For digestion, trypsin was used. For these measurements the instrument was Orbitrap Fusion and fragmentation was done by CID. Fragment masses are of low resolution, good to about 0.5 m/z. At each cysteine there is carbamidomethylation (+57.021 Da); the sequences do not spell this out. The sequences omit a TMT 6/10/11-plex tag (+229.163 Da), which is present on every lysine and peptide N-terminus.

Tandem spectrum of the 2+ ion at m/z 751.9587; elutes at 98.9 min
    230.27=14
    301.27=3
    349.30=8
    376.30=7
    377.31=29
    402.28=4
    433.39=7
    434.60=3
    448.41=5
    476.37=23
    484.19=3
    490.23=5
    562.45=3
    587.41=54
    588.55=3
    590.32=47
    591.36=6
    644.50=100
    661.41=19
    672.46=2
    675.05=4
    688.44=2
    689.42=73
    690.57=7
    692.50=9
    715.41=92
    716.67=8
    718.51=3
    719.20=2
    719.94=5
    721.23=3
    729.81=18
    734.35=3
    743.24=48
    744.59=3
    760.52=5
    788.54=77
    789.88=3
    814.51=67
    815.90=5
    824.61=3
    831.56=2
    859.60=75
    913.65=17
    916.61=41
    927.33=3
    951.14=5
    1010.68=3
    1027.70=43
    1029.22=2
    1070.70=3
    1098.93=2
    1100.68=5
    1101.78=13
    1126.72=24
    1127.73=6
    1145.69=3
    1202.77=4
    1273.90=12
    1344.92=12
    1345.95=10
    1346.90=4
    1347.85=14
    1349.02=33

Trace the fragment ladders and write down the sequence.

A neutral mass of 1501.903 Da follows from the precursor at m/z 751.9587 with charge 2+.

y ladder as read from the C-terminus, with water plus a proton (19.018) as the base:
y1 376.30: +357.28 = K(+229.16)
y2 433.39: +57.09 = G
y3 490.23: +56.84 = G
y4 587.41: +97.18 = P
y5 644.50: +57.09 = G
y6 715.41: +70.91 = A
y7 814.51: +99.10 = V
y8 913.65: +99.14 = V
y9 1027.70: +114.05 = N
y10 1126.72: +99.02 = V
From the last y ion to the whole peptide (MH+): 376.19 = F with the terminal +229.16

The b series is read from the N-terminus and starts from a proton (1.007):
b1 377.31: +376.30 = F with the terminal +229.16
b2 476.37: +99.06 = V
b3 590.32: +113.95 = N
b4 689.42: +99.10 = V
b5 788.54: +99.12 = V
b6 859.60: +71.06 = A
b7 916.61: +57.01 = G
b9 1070.70: +154.09 = a gap (could be G + P, in either order)
b10 1127.73: +57.03 = G
How far from the last b ion to MH+ minus water? 357.17 = K(+229.16)

So the match is FVNVVAGPGGK, and its mass works out to 1501.902 Da.

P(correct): 99%
Annotated peaks: 349.30 a1, 376.30 y1, 377.31 b1, 433.39 y2, 448.41 a2, 476.37 b2, 490.23 y3, 562.45 a3, 587.41 y4, 588.55 y4+i, 590.32 b3, 591.36 b3+i, 644.50 y5, 661.41 a4, 672.46 b4-NH3, 689.42 b4, 690.57 b4+i, 715.41 y6, 743.24 p-H2O²⁺, 760.52 a5, 788.54 b5, 814.51 y7, 831.56 a6, 859.60 b6, 913.65 y8, 916.61 b7, 1010.68 y9-NH3, 1027.70 y9, 1070.70 b9, 1126.72 y10, 1127.73 b10